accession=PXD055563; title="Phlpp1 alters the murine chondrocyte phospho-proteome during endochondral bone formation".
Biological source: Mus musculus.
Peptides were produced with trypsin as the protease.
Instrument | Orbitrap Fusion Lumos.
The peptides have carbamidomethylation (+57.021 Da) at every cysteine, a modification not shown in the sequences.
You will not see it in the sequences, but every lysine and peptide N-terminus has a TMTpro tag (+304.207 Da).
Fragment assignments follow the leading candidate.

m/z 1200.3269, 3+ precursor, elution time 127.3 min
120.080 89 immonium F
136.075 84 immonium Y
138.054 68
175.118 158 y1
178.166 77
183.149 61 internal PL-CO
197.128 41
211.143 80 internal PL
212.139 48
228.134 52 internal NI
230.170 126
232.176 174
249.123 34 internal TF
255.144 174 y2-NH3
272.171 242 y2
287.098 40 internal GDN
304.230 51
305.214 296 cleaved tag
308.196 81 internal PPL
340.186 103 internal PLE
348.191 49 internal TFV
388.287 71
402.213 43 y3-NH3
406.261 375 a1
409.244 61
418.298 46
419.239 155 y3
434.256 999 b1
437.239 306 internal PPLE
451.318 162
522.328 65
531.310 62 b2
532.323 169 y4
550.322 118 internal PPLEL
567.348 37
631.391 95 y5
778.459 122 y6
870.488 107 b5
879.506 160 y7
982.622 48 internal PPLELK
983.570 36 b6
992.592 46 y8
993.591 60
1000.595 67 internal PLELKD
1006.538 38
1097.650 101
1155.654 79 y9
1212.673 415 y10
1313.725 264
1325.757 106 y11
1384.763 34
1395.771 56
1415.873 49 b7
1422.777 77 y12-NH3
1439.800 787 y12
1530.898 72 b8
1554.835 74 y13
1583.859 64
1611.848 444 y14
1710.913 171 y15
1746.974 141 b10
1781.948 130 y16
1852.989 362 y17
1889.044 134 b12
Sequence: EPPLELKDTDAAVGDNIGYITFVLFPR, high
Monoisotopic mass: 3597.9580 Da
Precursor mass error: +0.2 ppm
From protein: Actin-related protein 2/3 complex subunit 2 (Arpc2, Q9CVB6)
Protein positions: 204-230
Precursor neutral mass: 3597.959 Da
Order taken from the database: P3-E5, T9-D10